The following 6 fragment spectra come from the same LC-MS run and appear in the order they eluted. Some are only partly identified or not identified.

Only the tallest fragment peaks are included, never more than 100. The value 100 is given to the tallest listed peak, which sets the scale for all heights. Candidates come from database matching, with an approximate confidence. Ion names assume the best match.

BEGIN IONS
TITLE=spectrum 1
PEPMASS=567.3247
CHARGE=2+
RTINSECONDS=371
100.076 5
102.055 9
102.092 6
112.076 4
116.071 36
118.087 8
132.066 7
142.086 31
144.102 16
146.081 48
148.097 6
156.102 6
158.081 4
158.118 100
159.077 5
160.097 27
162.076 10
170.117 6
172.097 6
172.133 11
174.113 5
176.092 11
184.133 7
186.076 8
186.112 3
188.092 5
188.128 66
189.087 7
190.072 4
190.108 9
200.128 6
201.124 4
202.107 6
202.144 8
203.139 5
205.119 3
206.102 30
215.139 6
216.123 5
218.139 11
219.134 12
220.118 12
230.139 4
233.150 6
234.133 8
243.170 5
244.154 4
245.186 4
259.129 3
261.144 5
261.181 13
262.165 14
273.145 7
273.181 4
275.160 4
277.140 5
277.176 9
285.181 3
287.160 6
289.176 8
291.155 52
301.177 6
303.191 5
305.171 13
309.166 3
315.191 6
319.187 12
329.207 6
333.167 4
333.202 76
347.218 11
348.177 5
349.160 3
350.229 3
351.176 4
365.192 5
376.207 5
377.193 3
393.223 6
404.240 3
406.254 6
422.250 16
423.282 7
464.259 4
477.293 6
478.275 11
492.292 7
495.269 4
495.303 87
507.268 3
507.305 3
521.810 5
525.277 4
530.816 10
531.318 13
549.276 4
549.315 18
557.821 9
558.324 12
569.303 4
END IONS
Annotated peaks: no ion series assigned
Potential peptides: unknown

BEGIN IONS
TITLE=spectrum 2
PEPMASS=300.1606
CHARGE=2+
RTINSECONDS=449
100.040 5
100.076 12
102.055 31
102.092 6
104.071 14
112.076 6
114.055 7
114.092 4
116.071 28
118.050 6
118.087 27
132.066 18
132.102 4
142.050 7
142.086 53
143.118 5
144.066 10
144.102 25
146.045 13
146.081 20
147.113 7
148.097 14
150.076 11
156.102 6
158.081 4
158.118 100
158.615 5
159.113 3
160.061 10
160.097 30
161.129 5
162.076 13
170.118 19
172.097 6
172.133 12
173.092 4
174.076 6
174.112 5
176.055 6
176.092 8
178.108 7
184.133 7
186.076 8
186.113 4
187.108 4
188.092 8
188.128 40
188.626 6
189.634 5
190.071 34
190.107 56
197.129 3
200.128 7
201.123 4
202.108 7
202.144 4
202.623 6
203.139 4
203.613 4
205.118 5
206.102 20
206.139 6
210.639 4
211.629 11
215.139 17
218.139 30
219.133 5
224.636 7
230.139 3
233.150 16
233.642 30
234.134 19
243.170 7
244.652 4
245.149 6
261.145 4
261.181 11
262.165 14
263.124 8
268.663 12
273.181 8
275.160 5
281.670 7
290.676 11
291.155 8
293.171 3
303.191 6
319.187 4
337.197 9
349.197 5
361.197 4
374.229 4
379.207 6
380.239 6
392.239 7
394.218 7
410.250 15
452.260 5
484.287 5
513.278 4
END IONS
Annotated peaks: no ion series assigned
Potential peptides: unknown

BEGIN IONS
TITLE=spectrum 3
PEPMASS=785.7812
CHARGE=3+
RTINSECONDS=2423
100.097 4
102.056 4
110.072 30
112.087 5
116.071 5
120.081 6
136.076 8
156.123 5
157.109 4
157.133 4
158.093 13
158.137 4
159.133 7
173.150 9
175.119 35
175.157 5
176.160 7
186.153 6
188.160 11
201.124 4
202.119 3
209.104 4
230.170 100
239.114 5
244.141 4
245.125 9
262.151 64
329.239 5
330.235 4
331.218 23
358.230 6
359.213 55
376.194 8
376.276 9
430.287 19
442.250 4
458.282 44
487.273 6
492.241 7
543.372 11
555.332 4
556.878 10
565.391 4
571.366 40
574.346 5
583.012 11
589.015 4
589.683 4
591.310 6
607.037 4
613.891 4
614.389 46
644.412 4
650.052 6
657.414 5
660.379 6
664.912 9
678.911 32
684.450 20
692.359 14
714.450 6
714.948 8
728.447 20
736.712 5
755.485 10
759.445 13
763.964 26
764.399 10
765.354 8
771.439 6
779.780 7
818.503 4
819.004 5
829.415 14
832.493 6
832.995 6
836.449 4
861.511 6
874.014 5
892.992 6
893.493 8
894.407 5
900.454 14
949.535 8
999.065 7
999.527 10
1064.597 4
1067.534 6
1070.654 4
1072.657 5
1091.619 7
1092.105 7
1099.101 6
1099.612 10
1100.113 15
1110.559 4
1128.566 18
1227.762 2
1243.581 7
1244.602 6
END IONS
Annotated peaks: 175.119 = y1; 262.151 = y2; 492.241 = y4; 591.310 = y5; 692.359 = y6; 829.415 = y7; 900.454 = y8; 999.527 = y9; 1128.566 = y10; 836.449 = y13++; 892.992 = y14++; 949.535 = y15++; 999.065 = y16++; 359.213 = b1; 458.282 = b2; 571.366 = b3; 684.450 = b4; 755.485 = b5; 556.878 = b6++; 1227.762 = b7; 614.389 = b7++; 678.911 = b8++; 728.447 = b9++; 763.964 = b10++; 832.493 = b11++; 157.109 = y1-H2O; 158.093 = y1-NH3; 244.141 = y2-H2O; 245.125 = y2-NH3; 1110.559 = y10-H2O; 874.014 = b12-H2O++; 331.218 = a1; 430.287 = a2; 543.372 = a3; 779.780 = parent-H2O+++; 201.124 = internal-TV; 209.104 = internal-AH; 239.114 = internal-HT; 657.414 = internal-IAK(tmt)D; 102.056 = imm. E; 110.072 = imm. H; 112.087 = imm. R-NH3; 230.170 = whole tag; 832.995 = b11++ 13C; 893.493 = y14++ 13C
Potential peptides:
- (tmt)-EVIIAK(tmt)DEVAHTVTESR, probability 99%

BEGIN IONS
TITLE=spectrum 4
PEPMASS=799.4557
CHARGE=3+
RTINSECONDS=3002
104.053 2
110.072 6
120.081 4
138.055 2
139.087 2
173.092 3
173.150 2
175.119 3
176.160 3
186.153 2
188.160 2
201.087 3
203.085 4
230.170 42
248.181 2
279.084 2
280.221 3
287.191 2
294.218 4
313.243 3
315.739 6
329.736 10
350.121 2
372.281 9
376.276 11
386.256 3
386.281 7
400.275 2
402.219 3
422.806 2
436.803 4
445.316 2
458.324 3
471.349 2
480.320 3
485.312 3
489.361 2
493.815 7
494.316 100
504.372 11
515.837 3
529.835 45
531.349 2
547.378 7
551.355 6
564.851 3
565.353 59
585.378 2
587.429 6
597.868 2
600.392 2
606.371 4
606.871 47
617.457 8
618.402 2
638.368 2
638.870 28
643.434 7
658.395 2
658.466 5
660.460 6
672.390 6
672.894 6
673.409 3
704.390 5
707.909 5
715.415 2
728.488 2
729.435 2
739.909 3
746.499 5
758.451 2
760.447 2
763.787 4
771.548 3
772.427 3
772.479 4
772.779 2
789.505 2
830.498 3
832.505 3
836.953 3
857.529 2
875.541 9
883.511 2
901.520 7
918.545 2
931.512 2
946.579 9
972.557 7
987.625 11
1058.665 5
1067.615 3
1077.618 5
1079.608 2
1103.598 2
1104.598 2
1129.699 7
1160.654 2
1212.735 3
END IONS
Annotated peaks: no ion series assigned
Potential peptides: unidentified

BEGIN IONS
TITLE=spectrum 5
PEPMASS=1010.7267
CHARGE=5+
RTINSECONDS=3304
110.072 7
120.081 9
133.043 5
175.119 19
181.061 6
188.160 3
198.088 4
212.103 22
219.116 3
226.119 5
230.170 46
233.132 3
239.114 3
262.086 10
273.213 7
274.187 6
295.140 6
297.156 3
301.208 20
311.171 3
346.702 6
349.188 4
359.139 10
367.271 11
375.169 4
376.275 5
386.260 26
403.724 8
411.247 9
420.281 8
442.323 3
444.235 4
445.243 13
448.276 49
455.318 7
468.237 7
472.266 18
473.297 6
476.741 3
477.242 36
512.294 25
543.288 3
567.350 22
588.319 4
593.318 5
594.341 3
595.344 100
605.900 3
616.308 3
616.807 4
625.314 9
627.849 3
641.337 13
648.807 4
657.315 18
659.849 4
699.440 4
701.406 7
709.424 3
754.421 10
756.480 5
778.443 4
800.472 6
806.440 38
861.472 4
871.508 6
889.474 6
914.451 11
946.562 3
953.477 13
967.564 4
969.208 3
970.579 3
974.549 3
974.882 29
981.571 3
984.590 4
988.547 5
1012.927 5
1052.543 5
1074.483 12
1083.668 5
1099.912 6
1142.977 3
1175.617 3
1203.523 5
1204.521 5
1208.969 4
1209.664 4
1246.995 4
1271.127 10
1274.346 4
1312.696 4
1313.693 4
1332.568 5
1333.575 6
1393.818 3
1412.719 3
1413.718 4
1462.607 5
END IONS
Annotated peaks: 175.119 = y1; 274.187 = y2; 411.247 = y3; 512.294 = y4; 641.337 = y5; 754.421 = y6; 914.451 = y7; 1074.483 = y8; 1203.523 = y9; 1332.568 = y10; 1271.127 = y19++; 1412.719 = y22++; 1175.617 = y26+++; 301.208 = b1; 448.276 = b2; 595.344 = b3; 806.440 = b5; 953.477 = b6; 1052.543 = b7; 889.474 = b6-CH4SO; 988.547 = b7-CH4SO; 273.213 = a1; 420.281 = a2; 567.350 = a3; 778.443 = a5; 212.103 = internal-PN; 226.119 = internal-PQ; 239.114 = internal-TH; 262.086 = internal-NM(ox); 359.139 = internal-PNM(ox); 375.169 = internal-NM(ox)I; 455.318 = internal-PK(tmt); 588.319 = internal-DK(tmt)D; 699.440 = internal-PK(tmt)PF; 701.406 = internal-LDK(tmt)D; 110.072 = imm. H; 120.081 = imm. F; 133.043 = imm. C(cam); 230.170 = whole tag; 1204.521 = y9 13C; 1333.575 = y10 13C
Potential peptides:
- (tmt)-AFFPNM(ox)VNM(ox)IVLDK(tmt)DLGIPK(tmt)PFGPQVEEEC(cam)C(cam)LETHVR, probability 99%

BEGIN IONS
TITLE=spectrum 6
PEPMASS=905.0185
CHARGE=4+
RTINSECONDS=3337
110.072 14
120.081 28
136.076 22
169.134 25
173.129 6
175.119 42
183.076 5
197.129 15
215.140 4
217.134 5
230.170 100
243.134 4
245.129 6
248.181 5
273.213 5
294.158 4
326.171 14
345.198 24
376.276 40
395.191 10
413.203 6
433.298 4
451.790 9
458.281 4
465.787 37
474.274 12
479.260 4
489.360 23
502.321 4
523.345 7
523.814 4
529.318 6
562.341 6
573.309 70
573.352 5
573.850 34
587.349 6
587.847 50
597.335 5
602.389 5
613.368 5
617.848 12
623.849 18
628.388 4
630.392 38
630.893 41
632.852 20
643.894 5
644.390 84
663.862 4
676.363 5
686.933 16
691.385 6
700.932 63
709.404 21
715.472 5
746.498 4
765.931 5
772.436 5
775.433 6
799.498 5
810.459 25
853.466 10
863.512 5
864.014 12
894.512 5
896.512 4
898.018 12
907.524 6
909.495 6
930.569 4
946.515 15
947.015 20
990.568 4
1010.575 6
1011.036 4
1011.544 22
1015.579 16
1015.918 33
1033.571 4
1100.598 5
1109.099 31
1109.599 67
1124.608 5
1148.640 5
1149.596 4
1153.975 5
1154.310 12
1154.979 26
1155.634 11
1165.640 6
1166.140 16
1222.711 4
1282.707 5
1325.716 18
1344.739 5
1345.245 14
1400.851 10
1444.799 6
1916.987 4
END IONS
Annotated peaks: 175.119 = y1; 676.363 = y6; 775.433 = y7; 853.466 = y16++; 946.515 = y18++; 1011.036 = y19++; 1109.099 = y21++; 1165.640 = y22++; 1015.579 = y26+++; 345.198 = b1; 458.281 = b2; 573.309 = b3; 930.569 = b4; 465.787 = b4++; 587.847 = b6++; 644.390 = b7++; 1400.851 = b8; 700.932 = b8++; 863.512 = b11++; 1325.716 = y13-NH3; 898.018 = b12-H2O++; 326.171 = internal-PVE; 413.203 = internal-PVES; 602.389 = internal-K(tmt)PF; 715.472 = internal-K(tmt)PFL; 120.081 = imm. F; 136.076 = imm. Y; 230.170 = whole tag; 947.015 = y18++ 13C; 1015.918 = y26+++ 13C; 1109.599 = y21++ 13C
Potential peptides:
- (tmt)-DLDK(tmt)PFLLPVESVYSIPGRGTVVTGTLER, probability 90%

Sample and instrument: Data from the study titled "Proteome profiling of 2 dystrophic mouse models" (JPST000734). Species: Mus musculus. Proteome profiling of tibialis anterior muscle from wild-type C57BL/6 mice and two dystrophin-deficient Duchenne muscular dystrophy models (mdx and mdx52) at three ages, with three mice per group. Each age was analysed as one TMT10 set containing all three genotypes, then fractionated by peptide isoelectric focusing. Digestion protease: trypsin. Instrument and fragmentation method: Q Exactive, HCD.